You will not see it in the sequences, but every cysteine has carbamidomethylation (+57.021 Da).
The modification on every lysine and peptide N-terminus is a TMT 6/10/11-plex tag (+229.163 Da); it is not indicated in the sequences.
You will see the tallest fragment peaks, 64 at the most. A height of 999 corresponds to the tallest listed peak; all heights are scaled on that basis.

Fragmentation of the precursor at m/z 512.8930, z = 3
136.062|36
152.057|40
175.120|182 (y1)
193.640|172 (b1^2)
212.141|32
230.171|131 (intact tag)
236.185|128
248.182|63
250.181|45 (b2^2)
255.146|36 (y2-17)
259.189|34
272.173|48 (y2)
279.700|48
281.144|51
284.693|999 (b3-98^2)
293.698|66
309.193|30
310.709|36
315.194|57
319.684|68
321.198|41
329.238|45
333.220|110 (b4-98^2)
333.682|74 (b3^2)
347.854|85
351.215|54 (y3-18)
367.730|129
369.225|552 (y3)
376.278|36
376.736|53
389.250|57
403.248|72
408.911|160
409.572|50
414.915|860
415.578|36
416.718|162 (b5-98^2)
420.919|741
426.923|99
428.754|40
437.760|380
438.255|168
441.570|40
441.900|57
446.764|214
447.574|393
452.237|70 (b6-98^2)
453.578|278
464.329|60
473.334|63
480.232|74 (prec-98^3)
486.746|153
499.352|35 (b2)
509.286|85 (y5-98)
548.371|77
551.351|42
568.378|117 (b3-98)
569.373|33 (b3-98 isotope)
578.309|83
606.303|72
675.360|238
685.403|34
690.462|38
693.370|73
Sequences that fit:
1) RLS(+79.97)PS(+79.97)AS(+79.97)PPR	very high, 99%
Formula: C53[13C]4H101N17[15N]O25P3; Theoretical neutral mass: 1535.6503 Da; Mass error: +4.5 ppm; Explained intensity: 34%; Protein match: Serine/arginine repetitive matrix protein 1 (SRRM1, Q8IYB3); Residues: 387-396; Taxon: Homo sapiens; Precursor neutral mass: 1535.657 Da; Order not fixed by the main ion series: P4-S7

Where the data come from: The specimen is from Homo sapiens. Conditions of this sample: strain: NCI-H1155; material: cells; health: lung cancer cell line; dose: 1 µM; time: 3 h; extract: IMAC phosphopeptide enrichment; tmt channels: DMSO vehicle, foretinib, cabozantinib (duplicates each). Instrument used: Q Exactive.